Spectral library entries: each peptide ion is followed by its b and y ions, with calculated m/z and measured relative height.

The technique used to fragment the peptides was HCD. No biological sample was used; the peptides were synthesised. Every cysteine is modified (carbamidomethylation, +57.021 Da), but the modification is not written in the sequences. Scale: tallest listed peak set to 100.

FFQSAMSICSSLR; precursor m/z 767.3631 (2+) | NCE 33
175.119 100 y1
288.203 13 y2
295.144 18 b2
622.298 17 y5
735.382 25 y6
822.414 44 y7
953.454 50 y8
1024.491 41 y9
1111.523 47 y10
1239.582 22 y11

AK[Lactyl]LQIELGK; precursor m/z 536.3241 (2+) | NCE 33
147.113 6 y1
204.134 22 y2
272.160 68 b2
317.218 28 y3
385.245 13 b3
446.261 20 y4
500.806 9 y8²⁺
513.303 4 b4
559.345 25 y5
626.387 2 b5
687.404 32 y6
755.430 2 b6
800.488 100 y7
1000.604 3 y8

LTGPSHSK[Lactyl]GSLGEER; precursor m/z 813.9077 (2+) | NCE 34
175.119 43 y1
215.139 4 b2
304.162 38 y2
433.204 3 y3
456.245 2 b5
490.226 14 y4
517.759 2 y9²⁺
586.289 28 y10²⁺
593.304 13 b6
603.310 9 y5
629.805 8 y11²⁺
662.331 4 b13²⁺
678.331 34 y12²⁺
680.336 5 b7
690.342 10 y6
706.842 80 y13²⁺
747.363 49 y7
757.366 46 y14²⁺
880.452 6 b8
937.474 3 b9
947.479 39 y8
1024.506 4 b10
1034.511 100 y9
1171.570 37 y10
1194.611 3 b12
1258.602 18 y11
1323.654 6 b13
1355.655 7 y12
1412.676 13 y13

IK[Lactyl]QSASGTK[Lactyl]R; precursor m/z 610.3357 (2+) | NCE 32
175.119 12 y1
314.207 44 b2
346.190 1 y6²⁺
375.235 4 y2
389.706 1 y7²⁺
442.266 8 b3
453.736 1 y8²⁺
476.283 3 y3
529.298 1 b4
533.304 12 y4
553.794 14 y9²⁺
600.335 1 b5
620.336 20 y5
687.367 1 b6
691.373 11 y6
778.405 60 y7
906.464 100 y8
1106.580 3 y9

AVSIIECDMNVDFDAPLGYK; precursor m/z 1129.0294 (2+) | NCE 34
147.113 22 y1
171.113 34 b2
258.145 60 b3
310.176 13 y2
367.198 28 y3
371.229 22 b4
577.334 100 y5
648.372 50 y6
763.398 22 y7
910.467 27 y8
1025.494 40 y9
1124.562 14 y10
1238.605 12 y11
1369.646 12 y12

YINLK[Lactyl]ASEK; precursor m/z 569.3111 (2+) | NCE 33
147.113 12 y1
276.155 2 y2
277.155 20 b2
363.187 14 y3
391.198 12 b3
434.225 28 y4
634.341 38 y5
747.425 22 y6
861.468 100 y7
862.467 40 b7
974.552 16 y8

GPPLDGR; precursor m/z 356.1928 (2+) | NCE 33
155.081 75 b2
175.119 8 y1
232.140 100 y2
252.134 1 b3
347.167 6 y3
365.218 1 b4
480.245 1 b5
537.267 1 b6
557.304 7 y5

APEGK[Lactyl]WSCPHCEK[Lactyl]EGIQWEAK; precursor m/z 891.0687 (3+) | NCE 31
147.113 63 y1
169.097 100 b2
218.150 65 y2
267.140 3 y4²⁺
298.140 49 b3
347.193 27 y3
355.161 14 b4
533.272 29 y4
555.277 55 b5
645.322 19 y10²⁺
661.330 22 y5
741.357 27 b6
774.414 3 y6
793.867 3 y12²⁺
828.389 13 b7
831.436 39 y7
920.885 1 b14²⁺
960.479 13 y8
1085.472 7 b9
1160.595 8 y9
1289.637 18 y10
1300.581 17 y20²⁺

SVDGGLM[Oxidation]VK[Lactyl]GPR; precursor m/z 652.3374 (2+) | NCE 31
175.119 68 y1
187.108 100 b2
272.172 30 y2
302.135 51 b3
329.193 90 y3
388.210 17 y6²⁺
416.178 7 b5
444.752 10 y7²⁺
473.263 2 y8²⁺
501.774 1 y9²⁺
516.755 1 b10²⁺
529.309 52 y4
559.287 4 y10²⁺
628.378 46 y5
775.413 51 y6
888.497 20 y7
945.519 12 y8
975.482 1 b9
1002.540 25 y9
1117.567 78 y10

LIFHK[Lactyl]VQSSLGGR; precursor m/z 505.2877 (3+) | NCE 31
175.119 64 y1
201.627 5 y4²⁺
227.175 40 b2
232.140 13 y2
289.162 81 y3
356.213 17 b5²⁺
402.246 54 y4
469.777 7 b7²⁺
489.278 53 y5
502.280 7 y9²⁺
511.303 5 b4
513.293 8 b8²⁺
570.810 27 y10²⁺
576.310 100 y6
644.344 28 y11²⁺
700.886 10 y12²⁺
704.369 28 y7
711.419 31 b5
803.437 5 y8
810.487 34 b6
1003.553 23 y9
1025.578 5 b8
1140.612 4 y10

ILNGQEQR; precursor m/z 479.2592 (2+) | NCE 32
175.119 8 y1
227.175 21 b2
280.643 1 y4²⁺
303.178 7 y2
309.154 1 y5²⁺
341.218 2 b3
366.175 4 y6²⁺
422.717 2 y7²⁺
432.220 7 y3
526.298 1 b5
560.279 4 y4
617.300 27 y5
731.343 100 y6
844.427 25 y7

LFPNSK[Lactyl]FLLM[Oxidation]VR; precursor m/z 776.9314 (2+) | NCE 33
175.119 3 y1
261.160 100 b2
358.213 11 b3
472.255 1 b4
759.404 17 b6
1292.703 16 y10
1439.771 1 y11